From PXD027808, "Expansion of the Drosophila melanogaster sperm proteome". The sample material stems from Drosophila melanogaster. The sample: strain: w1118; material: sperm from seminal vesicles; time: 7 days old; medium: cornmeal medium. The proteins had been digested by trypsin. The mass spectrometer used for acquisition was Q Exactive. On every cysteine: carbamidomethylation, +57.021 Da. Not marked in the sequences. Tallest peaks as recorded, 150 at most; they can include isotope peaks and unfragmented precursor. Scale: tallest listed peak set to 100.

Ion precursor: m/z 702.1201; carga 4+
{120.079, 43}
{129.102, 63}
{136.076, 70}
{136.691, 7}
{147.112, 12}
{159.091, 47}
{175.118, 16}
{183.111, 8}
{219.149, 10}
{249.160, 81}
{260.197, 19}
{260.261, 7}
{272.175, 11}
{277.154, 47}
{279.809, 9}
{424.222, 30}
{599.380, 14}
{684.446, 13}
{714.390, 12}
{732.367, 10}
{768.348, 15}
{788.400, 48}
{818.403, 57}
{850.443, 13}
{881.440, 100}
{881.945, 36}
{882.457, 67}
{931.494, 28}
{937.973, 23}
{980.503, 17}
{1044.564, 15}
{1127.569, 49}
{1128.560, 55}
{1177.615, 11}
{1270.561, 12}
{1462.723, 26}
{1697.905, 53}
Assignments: 147.112 is y1 | 260.197 is y2 | 599.380 is y5 | 1462.723 is y12 | 788.400 is y13^2 | 881.440 is y14^2 | 937.973 is y15^2 | 818.403 is b7 | 931.494 is b8 | 1044.564 is b9 | 129.102 is y1-H2O | 219.149 is b4-H2O^2 | 249.160 is LY-CO internal | 277.154 is LY internal | 136.076 is immonium Y | 159.091 is immonium W | 881.945 is y14^2 isotope
Assignment: LKVNM(ox)SEILWLM(ox)DHTLYSPLEIK (high, 90%)
Mods: oxidation on M5 and oxidation on M12; Calculated mass: 2804.4493 Da; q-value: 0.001; From protein: Dynein axonemal heavy chain 7 (Dhc36C, A0A6H2EJG3); Location: 618-640; Organism: Drosophila melanogaster; Order not fixed by the main ion series: L1-E7, M12-S18, P19-E21